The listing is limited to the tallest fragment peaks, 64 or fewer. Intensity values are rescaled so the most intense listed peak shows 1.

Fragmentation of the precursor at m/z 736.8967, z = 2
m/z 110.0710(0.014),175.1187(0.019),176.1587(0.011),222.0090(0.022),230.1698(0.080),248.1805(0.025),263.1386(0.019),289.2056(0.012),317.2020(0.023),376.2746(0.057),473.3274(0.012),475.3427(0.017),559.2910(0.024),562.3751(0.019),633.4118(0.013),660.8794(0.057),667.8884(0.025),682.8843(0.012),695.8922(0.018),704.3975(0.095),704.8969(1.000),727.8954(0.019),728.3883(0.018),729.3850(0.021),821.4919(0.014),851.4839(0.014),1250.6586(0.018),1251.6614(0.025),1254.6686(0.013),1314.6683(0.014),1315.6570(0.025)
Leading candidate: (tmt)-SGMM(ox)STASVK(tmt) [50%] / (tmt)-SGM(ox)MSTASVK(tmt) [40%]
From protein: Sodium:proton antiporter (DQK91_07845, A0A6P1ZI81); Organism: Oceanidesulfovibrio marinus; Neutral mass: 1471.779 Da
Fragment assignments for the leading candidate:
mz,ion
230.1698,whole tag
289.2056,a1
317.2020,b1
376.2746,y1
475.3427,y2
562.3751,y3
633.4118,y4
704.8969,p-CH4SO^2
727.8954,p-H2O^2
728.3883,p-NH3^2
821.4919,y6

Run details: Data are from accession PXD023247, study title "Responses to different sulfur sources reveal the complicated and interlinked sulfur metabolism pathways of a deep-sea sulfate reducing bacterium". This one is from Oceanidesulfovibrio marinus. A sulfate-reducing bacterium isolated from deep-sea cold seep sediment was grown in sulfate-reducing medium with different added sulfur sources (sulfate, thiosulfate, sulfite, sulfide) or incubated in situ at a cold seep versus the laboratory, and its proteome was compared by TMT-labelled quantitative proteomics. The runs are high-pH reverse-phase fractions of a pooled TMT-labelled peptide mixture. Conditions of this sample: run type: fraction series; strain: CS1; material: cells. Digestion was done with trypsin. The measurements used Q Exactive Plus as the mass spectrometer and HCD for fragmentation.